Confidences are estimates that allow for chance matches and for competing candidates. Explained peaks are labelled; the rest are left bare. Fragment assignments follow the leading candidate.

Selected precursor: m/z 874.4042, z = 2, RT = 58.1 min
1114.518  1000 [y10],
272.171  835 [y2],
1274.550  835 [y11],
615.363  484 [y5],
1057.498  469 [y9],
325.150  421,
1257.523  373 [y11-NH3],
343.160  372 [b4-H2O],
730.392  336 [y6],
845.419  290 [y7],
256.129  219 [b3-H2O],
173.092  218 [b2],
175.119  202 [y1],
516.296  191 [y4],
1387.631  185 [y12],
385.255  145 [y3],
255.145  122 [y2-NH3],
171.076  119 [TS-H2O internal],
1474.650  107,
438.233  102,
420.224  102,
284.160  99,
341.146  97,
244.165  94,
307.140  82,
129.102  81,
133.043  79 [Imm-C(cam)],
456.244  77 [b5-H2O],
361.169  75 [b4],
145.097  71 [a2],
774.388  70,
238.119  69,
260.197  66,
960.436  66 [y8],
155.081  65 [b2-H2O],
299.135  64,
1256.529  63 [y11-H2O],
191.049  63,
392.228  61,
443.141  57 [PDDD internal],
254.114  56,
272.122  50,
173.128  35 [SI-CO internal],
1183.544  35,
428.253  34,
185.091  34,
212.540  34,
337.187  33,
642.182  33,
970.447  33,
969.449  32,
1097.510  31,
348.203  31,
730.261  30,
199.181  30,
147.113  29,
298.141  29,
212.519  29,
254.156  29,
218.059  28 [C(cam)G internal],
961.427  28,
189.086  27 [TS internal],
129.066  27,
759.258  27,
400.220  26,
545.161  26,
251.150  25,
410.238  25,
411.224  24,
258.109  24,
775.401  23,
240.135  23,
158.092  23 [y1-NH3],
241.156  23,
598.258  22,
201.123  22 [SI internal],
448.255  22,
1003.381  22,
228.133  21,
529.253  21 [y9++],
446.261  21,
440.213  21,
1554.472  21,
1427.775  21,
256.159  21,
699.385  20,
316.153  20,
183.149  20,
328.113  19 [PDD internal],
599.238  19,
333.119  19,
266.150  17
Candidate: ATTSIC(cam)GPDDDVMIPR (almost certain, 99%)
Error: +1.2 ppm
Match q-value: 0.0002

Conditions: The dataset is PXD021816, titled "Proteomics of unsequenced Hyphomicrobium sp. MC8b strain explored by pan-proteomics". Species sampled: Hyphomicrobium sp. MC8b. Proteins were cut into peptides with trypsin. Measurements were performed with Q Exactive HF as the instrument.